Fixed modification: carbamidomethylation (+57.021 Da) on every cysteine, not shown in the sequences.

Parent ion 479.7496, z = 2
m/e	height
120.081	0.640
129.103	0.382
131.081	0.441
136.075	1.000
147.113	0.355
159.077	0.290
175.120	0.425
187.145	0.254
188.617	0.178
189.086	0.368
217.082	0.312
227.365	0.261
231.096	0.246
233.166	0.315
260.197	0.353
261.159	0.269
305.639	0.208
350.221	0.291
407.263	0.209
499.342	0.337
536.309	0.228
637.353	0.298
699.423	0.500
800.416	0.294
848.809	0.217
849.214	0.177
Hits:
* GTYTEFLK (confidence 0.99)
Chemical formula: C45H67N9O14
Error: +4.1 ppm
Share of listed intensity explained: 60%
Organism: Homo sapiens
Observed mass: 957.485 Da
Peak assignments: 120.081 -> imm. F | 129.103 -> y1-H2O | 131.081 -> a2 | 136.075 -> imm. Y | 147.113 -> y1 | 159.077 -> b2 | 231.096 -> TE internal | 233.166 -> FL-CO internal | 260.197 -> y2 | 261.159 -> FL internal | 407.263 -> y3 | 536.309 -> y4 | 637.353 -> y5 | 800.416 -> y6

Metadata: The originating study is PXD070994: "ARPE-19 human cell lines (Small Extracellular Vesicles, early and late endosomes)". The origin of the sample is Homo sapiens. Sample conditions: strain: ARPE-19; material: late endosomes; genotype: wild type. Enzyme used for proteolysis: trypsin. Note that the instrument was Q Exactive HF.